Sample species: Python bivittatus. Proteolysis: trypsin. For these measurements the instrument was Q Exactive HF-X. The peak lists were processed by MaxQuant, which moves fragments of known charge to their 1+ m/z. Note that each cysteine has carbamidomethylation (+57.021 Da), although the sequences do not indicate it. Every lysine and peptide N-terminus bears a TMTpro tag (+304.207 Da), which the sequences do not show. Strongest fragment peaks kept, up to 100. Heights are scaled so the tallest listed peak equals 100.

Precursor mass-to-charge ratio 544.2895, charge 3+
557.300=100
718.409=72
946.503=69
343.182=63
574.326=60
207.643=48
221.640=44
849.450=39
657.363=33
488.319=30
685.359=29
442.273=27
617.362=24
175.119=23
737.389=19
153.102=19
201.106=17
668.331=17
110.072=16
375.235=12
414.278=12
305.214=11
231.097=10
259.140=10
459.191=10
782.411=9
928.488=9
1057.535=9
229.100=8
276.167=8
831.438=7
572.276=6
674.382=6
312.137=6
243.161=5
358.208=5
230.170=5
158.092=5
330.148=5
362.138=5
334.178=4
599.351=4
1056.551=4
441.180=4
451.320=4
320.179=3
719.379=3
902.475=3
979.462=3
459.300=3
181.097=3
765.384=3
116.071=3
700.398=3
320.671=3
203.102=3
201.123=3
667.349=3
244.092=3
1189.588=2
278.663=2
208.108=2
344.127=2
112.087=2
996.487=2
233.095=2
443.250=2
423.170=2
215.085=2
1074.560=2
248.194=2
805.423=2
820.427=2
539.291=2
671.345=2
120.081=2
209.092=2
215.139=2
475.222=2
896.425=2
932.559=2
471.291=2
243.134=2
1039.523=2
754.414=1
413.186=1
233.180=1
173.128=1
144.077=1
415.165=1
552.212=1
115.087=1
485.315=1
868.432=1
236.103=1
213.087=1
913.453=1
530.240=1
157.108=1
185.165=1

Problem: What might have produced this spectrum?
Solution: HDQPMTEIVTR - 99%

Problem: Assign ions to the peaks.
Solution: 110.072 -> Imm-H; 112.087 -> Imm-R-NH3; 157.108 -> y_1-H2O; 158.092 -> y_1-NH3; 173.128 -> int(VT-CO); 175.119 -> y_1; 201.106 -> int(PM-CO); 201.123 -> int(VT); 203.102 -> int(TE-CO); 213.087 -> int(TE-H2O); 215.085 -> int(MT-H2O); 215.139 -> int(EI-CO); 221.640 -> b_1++; 229.100 -> int(PM); 231.097 -> int(TE); 233.095 -> int(MT); 243.134 -> int(EI); 244.092 -> int(DQ); 259.140 -> y_2-NH3; 276.167 -> y_2; 305.214 -> tag ion; 312.137 -> int(PMT-H2O); 330.148 -> int(PMT); 334.178 -> b_3-H2O++; 343.182 -> b_3++; 344.127 -> int(MTE-H2O); 358.208 -> y_3-NH3; 362.138 -> int(MTE); 375.235 -> y_3; 414.278 -> a_1; 442.273 -> b_1; 443.250 -> int(TEIV); 459.191 -> int(PMTE); 471.291 -> y_4-NH3; 475.222 -> int(MTEI); 488.319 -> y_4; 539.291 -> b_2-H2O; 557.300 -> b_2; 572.276 -> b_7++; 599.351 -> y_5-H2O; 617.362 -> y_5; 657.363 -> a_3; 667.349 -> b_3-H2O; 668.331 -> b_3-NH3; 671.345 -> int(PMTEIV); 685.359 -> b_3; 700.398 -> y_6-H2O; 718.409 -> y_6; 754.414 -> a_4; 765.384 -> b_4-NH3; 782.411 -> b_4; 831.438 -> y_7-H2O; 849.450 -> y_7; 896.425 -> b_5-NH3; 913.453 -> b_5; 928.488 -> y_8-H2O; 946.503 -> y_8; 996.487 -> b_6-H2O; 1056.551 -> y_9-H2O; 1057.535 -> y_9-NH3; 1074.560 -> y_9; 1189.588 -> y_10

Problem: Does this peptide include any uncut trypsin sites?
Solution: The peptide contains none.